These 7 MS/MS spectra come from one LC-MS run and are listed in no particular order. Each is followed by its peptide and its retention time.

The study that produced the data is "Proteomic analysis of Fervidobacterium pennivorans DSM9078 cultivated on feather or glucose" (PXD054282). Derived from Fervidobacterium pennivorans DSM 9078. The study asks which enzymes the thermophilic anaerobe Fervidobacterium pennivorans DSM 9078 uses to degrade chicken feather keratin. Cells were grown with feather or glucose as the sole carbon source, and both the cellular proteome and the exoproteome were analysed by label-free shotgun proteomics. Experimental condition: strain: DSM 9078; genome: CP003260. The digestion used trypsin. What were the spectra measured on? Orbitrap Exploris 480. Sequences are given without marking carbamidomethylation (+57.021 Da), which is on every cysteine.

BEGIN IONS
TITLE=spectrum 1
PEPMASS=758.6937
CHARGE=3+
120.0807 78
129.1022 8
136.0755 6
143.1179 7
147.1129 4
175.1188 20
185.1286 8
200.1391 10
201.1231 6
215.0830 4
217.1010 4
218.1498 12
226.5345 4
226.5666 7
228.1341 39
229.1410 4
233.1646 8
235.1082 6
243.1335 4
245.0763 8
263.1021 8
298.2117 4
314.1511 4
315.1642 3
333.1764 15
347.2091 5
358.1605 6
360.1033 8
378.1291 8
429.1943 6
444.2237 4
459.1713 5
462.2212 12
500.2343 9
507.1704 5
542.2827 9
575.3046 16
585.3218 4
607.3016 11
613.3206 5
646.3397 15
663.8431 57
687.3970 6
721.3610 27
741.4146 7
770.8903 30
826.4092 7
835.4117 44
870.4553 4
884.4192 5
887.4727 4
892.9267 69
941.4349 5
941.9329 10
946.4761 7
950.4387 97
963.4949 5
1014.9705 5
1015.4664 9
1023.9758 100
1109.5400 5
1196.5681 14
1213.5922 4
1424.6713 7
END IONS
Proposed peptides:
  GGIFDDEVDISYFENEIRR (firm)
Fragment annotation: 175.1188 y1 | 963.4949 y7 | 1213.5922 y9 | 607.3016 y9++ | 663.8431 y10++ | 721.3610 y11++ | 770.8903 y12++ | 835.4117 y13++ | 892.9267 y14++ | 950.4387 y15++ | 1023.9758 y16++ | 228.1341 b3 | 946.4761 y7-NH3 | 1109.5400 y8-NH3 | 1196.5681 y9-NH3 | 1424.6713 y11-NH3 | 826.4092 y13-H2O++ | 884.4192 y14-NH3++ | 941.4349 y15-H2O++ | 941.9329 y15-NH3++ | 1014.9705 y16-H2O++ | 1015.4664 y16-NH3++ | 200.1391 a3 | 201.1231 internal IS | 235.1082 internal FD-CO | 243.1335 internal EI | 245.0763 internal DE | 263.1021 internal FD | 360.1033 internal DDE | 378.1291 internal FDD | 459.1713 internal DDEV | 507.1704 internal FDDE | 120.0807 imm(F) | 136.0755 imm(Y)
Eluted at 95.0 min

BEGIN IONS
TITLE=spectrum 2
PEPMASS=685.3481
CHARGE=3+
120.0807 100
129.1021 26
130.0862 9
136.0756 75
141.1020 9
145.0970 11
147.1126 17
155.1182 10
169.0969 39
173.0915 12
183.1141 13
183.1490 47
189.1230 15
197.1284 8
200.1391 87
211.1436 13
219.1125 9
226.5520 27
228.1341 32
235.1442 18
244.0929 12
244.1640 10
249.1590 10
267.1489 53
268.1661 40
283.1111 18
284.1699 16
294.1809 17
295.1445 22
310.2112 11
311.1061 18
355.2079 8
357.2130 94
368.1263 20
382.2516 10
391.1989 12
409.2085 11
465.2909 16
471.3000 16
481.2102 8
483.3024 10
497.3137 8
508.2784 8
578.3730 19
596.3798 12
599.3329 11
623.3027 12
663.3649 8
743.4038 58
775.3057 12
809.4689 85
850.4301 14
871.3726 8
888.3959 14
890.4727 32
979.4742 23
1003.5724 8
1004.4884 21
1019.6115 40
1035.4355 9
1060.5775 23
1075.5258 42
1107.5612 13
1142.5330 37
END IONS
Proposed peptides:
  ATNETEELM[+15.9949]PLPIMLAHK (firm)
Fragment annotation: 147.1126 y1 | 284.1699 y2 | 355.2079 y3 | 599.3329 y5 | 809.4689 y7 | 1019.6115 y9 | 173.0915 b2 | 775.3057 b7 | 888.3959 b8 | 1035.4355 b9 | 129.1021 y1-H2O | 130.0862 y1-NH3 | 267.1489 y2-NH3 | 871.3726 b8-NH3 | 145.0970 a2
Eluted at 73.0 min

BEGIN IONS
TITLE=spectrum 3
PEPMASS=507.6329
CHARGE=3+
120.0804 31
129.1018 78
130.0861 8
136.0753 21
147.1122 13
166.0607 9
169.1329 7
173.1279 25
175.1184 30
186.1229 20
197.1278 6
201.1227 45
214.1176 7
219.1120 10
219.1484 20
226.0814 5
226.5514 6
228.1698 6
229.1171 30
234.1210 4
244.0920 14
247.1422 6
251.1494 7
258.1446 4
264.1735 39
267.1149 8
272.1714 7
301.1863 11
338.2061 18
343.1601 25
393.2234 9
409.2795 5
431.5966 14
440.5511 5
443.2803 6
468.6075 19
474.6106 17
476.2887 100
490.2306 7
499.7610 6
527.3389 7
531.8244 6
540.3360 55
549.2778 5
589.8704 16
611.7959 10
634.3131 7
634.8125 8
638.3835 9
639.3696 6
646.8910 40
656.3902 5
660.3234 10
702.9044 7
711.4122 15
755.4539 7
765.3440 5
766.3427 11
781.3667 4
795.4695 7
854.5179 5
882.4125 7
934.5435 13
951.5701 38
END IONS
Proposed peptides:
  VENVKPVVEVRPR (firm)
Fragment annotation: 175.1184 y1 | 272.1714 y2 | 527.3389 y4 | 264.1735 y4++ | 755.4539 y6 | 854.5179 y7 | 951.5701 y8 | 476.2887 y8++ | 540.3360 y9++ | 589.8704 y10++ | 646.8910 y11++ | 431.5966 y11+++ | 711.4122 y12++ | 474.6106 y12+++ | 229.1171 b2 | 343.1601 b3 | 934.5435 y8-NH3 | 531.8244 y9-NH3++ | 702.9044 y12-NH3++ | 201.1227 a2 | 169.1329 internal PV-CO | 186.1229 internal NV-CO | 197.1278 internal PV | 214.1176 internal NV | 226.0814 internal EN-H2O | 228.1698 internal VK | 244.0920 internal EN
Eluted at 29.1 min

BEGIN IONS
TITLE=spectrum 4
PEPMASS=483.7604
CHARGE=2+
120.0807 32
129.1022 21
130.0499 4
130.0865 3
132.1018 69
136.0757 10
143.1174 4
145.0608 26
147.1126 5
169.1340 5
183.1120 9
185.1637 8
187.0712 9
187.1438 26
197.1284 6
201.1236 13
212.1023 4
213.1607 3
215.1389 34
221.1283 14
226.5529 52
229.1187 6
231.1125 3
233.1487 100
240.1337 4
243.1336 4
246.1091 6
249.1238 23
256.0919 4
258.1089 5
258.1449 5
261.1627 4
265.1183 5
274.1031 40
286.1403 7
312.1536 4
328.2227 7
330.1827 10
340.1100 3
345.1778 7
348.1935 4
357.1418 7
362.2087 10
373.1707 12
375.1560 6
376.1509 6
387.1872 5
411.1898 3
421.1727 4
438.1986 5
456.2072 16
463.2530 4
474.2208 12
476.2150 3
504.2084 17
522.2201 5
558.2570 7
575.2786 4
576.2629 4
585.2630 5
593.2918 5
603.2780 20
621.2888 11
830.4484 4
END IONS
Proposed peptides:
  SGEVTFITL (firm)
Fragment annotation: 132.1018 y1 | 233.1487 y2 | 145.0608 b2 | 274.1031 b3 | 373.1707 b4 | 474.2208 b5 | 621.2888 b6 | 215.1389 y2-H2O | 328.2227 y3-H2O | 256.0919 b3-H2O | 456.2072 b5-H2O | 603.2780 b6-H2O | 246.1091 a3 | 345.1778 a4 | 593.2918 a6 | 183.1120 internal VT-H2O | 187.0712 internal GE | 201.1236 internal VT | 221.1283 internal TF-CO | 229.1187 internal EV | 231.1125 internal TF-H2O | 249.1238 internal TF | 286.1403 internal GEV | 330.1827 internal VTF-H2O | 348.1935 internal VTF | 362.2087 internal TFI | 387.1872 internal GEVT | 463.2530 internal TFIT | 120.0807 imm(F)
Eluted at 95.6 min

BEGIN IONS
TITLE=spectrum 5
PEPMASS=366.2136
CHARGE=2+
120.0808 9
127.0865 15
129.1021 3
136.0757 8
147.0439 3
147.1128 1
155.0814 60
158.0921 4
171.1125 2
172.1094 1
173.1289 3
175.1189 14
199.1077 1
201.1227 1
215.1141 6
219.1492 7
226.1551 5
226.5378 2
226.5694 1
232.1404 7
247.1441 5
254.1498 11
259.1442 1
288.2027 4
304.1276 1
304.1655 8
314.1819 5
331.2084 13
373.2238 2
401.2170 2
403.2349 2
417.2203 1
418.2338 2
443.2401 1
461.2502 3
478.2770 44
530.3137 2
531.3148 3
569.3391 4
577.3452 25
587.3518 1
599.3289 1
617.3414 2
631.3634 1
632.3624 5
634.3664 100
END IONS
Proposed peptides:
  PGVFVGR (firm)
Fragment annotation: 175.1189 y1 | 232.1404 y2 | 331.2084 y3 | 478.2770 y4 | 577.3452 y5 | 634.3664 y6 | 155.0814 b2 | 254.1498 b3 | 401.2170 b4 | 158.0921 y1-NH3 | 215.1141 y2-NH3 | 314.1819 y3-NH3 | 461.2502 y4-NH3 | 617.3414 y6-NH3 | 127.0865 a2 | 226.1551 a3 | 373.2238 a4 | 219.1492 internal VF-CO | 247.1441 internal VF | 304.1655 internal GVF | 403.2349 internal GVFV | 120.0808 imm(F)
Eluted at 58.3 min

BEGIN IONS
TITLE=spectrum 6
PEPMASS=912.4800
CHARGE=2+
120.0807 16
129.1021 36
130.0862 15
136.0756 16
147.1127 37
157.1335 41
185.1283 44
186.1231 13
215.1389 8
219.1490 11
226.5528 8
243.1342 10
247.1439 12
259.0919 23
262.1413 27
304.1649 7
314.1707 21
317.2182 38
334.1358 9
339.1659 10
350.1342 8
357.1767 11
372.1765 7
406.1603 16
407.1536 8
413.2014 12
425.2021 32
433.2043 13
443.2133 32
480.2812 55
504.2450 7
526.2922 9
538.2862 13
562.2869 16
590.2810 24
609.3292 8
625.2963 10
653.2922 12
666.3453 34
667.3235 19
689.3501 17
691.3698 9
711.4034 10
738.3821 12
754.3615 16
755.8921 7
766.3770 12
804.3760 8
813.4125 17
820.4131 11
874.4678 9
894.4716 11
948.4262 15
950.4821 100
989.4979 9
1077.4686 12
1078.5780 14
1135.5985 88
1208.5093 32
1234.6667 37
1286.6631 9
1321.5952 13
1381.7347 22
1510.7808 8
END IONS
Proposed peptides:
  ALEEFVGKPVSEIYDK (good)
Fragment annotation: 147.1127 y1 | 262.1413 y2 | 425.2021 y3 | 538.2862 y4 | 667.3235 y5 | 754.3615 y6 | 950.4821 y8 | 1078.5780 y9 | 1135.5985 y10 | 1234.6667 y11 | 1381.7347 y12 | 691.3698 y12++ | 1510.7808 y13 | 755.8921 y13++ | 820.4131 y14++ | 185.1283 b2 | 314.1707 b3 | 443.2133 b4 | 590.2810 b5 | 689.3501 b6 | 874.4678 b8 | 1286.6631 b12 | 129.1021 y1-H2O | 130.0862 y1-NH3 | 609.3292 y11-NH3++ | 157.1335 a2 | 562.2869 a5 | 186.1231 internal GK | 215.1389 internal LE-CO | 219.1490 internal FV-CO | 243.1342 internal LE | 247.1439 internal FV | 259.0919 internal EE | 304.1649 internal FVG | 372.1765 internal LEE | 406.1603 internal EEF | 413.2014 internal PVSE | 433.2043 internal EFVG | 120.0807 imm(F) | 136.0756 imm(Y)
Eluted at 81.0 min

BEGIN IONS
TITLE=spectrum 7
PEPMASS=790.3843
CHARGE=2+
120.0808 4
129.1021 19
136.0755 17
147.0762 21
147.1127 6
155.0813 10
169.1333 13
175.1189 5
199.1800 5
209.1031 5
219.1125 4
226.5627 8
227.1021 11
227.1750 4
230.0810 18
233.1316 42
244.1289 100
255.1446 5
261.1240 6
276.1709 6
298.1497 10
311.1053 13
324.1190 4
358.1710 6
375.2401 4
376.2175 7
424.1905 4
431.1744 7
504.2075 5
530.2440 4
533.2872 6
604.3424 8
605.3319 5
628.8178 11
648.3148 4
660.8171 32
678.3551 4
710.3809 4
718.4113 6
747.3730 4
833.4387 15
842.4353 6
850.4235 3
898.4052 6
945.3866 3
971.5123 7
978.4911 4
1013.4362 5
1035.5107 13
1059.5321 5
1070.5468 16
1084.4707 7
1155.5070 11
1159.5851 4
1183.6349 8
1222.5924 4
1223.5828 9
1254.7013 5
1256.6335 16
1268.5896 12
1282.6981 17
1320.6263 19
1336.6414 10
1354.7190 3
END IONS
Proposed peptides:
  FKVTEIDPEYNPQ (firm)
Fragment annotation: 147.0762 y1 | 244.1289 y2 | 358.1710 y3 | 276.1709 b2 | 375.2401 b3 | 605.3319 b5 | 718.4113 b6 | 833.4387 b7 | 1059.5321 b9 | 1222.5924 b10 | 1336.6414 b11 | 227.1021 y2-NH3 | 504.2075 y4-NH3 | 120.0808 imm(F) | 136.0755 imm(Y)
Eluted at 63.0 min